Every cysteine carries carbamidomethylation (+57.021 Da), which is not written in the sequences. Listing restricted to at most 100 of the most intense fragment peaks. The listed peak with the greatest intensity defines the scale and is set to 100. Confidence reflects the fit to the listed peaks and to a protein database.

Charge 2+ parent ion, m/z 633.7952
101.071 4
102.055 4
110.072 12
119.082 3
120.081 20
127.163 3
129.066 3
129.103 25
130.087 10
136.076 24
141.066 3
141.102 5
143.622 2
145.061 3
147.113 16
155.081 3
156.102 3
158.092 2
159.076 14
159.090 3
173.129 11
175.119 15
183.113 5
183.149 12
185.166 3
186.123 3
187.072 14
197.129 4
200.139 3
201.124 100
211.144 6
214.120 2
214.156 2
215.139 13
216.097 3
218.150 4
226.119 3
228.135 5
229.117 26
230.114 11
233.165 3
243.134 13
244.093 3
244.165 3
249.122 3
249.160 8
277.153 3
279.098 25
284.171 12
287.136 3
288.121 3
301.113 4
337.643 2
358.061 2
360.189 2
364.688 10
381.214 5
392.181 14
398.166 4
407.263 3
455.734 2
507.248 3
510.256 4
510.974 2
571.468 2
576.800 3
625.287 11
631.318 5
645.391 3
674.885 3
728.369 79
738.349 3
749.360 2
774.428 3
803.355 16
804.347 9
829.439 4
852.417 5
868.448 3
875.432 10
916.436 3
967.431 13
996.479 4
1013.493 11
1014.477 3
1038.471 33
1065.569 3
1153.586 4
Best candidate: DIADNIDEYAK, probability 99%
Mods: none | Cleavages seen: 8 of 10 | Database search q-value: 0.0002 | From protein: Modin (SMACR_07734, A0A8S8ZJ22) | Residues: 213-223 | Organism: Sordaria macrospora
Annotated peaks: 102.055 Imm-E | 129.103 y(1)-H2O | 130.087 y(1)-NH3 | 136.076 Imm-Y | 147.113 y(1) | 200.139 y(2)-H2O | 201.124 a(2) | 218.150 y(2) | 229.117 b(2) | 301.113 internal-ADN | 381.214 y(3) | 510.256 y(4) | 625.287 y(5) | 852.417 y(7) | 967.431 y(8) | 1038.471 y(9)

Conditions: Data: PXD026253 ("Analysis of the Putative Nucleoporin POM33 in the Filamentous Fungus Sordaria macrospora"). The sample comes from Sordaria macrospora. Conditions of this sample: material: mycelium; medium: biomalt maize medium (BMM), liquid; time: 3 days growth; extract: anti-TagRFP-T pulldown, in-gel tryptic digest. Proteins were cut into peptides with trypsin. These spectra were measured on Q Exactive HF. Peaks come from MaxQuant's processed lists, in which most multiply charged fragments are given as 1+.